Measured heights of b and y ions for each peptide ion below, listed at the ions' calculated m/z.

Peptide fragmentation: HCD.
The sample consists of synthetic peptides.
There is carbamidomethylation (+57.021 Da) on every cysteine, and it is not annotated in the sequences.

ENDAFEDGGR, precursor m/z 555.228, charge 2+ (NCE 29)
'175.119' '3' y_1
'232.140' '2' y_2
'244.093' '6' b_2
'289.162' '26' y_3
'340.654' '4' y_6++
'359.120' '8' b_3
'404.189' '31' y_4
'430.157' '4' b_4
'533.231' '72' y_5
'680.300' '100' y_6
'751.337' '31' y_7
'866.364' '35' y_8
'980.407' '4' y_9

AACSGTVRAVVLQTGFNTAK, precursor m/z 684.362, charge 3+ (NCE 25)
'143.081' '15' b_2
'147.113' '5' y_1
'218.150' '2' y_2
'303.112' '33' b_3
'319.198' '3' y_3
'369.693' '3' y_7++
'390.144' '6' b_4
'402.195' '2' b_8++
'433.241' '4' y_4
'433.722' '7' y_8++
'437.714' '19' b_9++
'447.166' '3' b_5
'487.248' '30' b_10++
'490.264' '14' y_9++
'536.782' '38' b_11++
'539.798' '5' y_10++
'548.213' '1' b_6
'580.309' '8' y_5
'593.324' '15' b_12++
'637.330' '84' y_6
'657.353' '13' b_13++
'702.902' '6' y_13++
'707.877' '12' b_14++
'736.388' '2' b_15++
'738.378' '81' y_7
'752.436' '10' y_14++
'802.960' '13' y_15++
'803.383' '2' b_8
'831.470' '49' y_16++
'866.437' '50' y_8
'874.420' '12' b_9
'874.986' '100' y_17++
'955.002' '58' y_18++
'973.488' '23' b_10
'979.521' '33' y_9
'990.520' '1' y_19++
'1072.557' '35' b_11
'1078.589' '26' y_10
'1185.641' '12' b_12
'1313.699' '2' b_13

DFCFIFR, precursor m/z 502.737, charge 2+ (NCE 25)
'175.119' '7' y_1
'263.103' '17' b_2
'322.187' '20' y_2
'371.689' '31' y_5++
'423.133' '16' b_3
'435.271' '26' y_3
'445.223' '4' y_6++
'570.202' '3' b_4
'582.340' '65' y_4
'742.370' '100' y_5